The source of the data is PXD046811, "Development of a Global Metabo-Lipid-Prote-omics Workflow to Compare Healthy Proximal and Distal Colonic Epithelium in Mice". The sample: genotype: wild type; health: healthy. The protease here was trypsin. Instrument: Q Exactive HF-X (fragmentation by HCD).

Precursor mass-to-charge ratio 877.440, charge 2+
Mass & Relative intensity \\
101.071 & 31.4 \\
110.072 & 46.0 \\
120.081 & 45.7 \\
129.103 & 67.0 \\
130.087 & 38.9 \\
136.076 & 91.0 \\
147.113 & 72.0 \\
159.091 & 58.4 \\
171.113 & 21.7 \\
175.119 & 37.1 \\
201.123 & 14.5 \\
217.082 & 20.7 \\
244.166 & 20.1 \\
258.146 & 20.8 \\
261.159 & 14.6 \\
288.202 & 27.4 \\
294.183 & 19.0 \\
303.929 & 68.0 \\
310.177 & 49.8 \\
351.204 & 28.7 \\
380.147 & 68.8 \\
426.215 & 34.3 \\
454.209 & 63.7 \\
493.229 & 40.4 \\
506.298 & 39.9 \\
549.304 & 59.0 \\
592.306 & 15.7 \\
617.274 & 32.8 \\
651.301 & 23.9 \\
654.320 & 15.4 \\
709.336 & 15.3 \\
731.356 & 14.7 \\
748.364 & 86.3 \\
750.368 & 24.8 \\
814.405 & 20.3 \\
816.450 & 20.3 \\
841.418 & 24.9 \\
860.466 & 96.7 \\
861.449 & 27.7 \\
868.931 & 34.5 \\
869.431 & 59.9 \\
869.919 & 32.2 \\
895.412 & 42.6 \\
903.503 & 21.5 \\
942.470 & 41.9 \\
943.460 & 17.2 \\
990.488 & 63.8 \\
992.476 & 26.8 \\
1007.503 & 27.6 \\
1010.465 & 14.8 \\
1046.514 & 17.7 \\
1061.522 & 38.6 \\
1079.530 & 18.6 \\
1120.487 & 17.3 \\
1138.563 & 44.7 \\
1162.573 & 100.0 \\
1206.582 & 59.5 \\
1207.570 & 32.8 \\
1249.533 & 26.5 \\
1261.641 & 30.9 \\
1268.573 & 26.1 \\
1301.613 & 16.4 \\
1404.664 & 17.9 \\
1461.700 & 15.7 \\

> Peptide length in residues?
It contains 15 residues.

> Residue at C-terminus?
Residue: arginine (R).

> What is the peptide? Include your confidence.
SEYLVTALEPESPYR
Conf.: 98%

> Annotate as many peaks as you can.
- 136.076: Y immonium
- 175.119: y1
- 217.082: b2
- 380.147: b3
- 493.229: b4
- 592.306: b5
- 651.301: y5
- 748.364: y6
- 868.931: prec-NH3 2+
- 869.431: prec-NH3 2+ 13C
- 990.488: y8
- 1061.522: y9
- 1162.573: y10
- 1261.641: y11
- 1301.613: b12-H2O

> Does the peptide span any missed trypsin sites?
No missed sites.